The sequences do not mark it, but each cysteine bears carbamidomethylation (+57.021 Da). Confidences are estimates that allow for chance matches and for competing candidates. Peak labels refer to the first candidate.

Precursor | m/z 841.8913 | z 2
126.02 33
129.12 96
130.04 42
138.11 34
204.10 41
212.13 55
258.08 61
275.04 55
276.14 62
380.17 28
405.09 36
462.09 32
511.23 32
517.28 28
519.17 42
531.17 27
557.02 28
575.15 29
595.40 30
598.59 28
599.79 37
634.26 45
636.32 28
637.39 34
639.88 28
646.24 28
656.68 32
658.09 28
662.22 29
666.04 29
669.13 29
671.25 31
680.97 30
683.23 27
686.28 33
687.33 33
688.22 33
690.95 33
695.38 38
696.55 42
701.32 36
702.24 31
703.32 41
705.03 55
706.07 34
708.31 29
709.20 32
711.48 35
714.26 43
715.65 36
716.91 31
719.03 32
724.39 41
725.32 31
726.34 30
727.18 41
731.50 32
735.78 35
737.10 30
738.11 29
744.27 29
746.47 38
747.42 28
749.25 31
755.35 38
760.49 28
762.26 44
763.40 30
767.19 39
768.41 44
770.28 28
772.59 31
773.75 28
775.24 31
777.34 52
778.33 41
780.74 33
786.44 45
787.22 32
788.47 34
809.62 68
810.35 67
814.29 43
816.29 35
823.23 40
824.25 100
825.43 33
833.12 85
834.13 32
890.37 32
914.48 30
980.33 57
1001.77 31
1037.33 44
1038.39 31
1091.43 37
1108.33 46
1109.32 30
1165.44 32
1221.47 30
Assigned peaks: no assignments
Peptide: unknown
Neutral mass: 1681.768 Da

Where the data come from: Taxonomy: Exaiptasia diaphana. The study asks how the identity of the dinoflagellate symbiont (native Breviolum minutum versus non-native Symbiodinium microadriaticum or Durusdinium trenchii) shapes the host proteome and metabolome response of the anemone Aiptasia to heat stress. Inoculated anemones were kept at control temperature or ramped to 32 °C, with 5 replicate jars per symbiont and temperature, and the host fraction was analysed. Recorded for this sample: material: host tissue fraction (symbionts removed). Digestion protease: trypsin. The fragmentation method was HCD, and the measurements were made on Orbitrap Fusion Lumos. The fragment scans are low resolution (about ±0.5 m/z).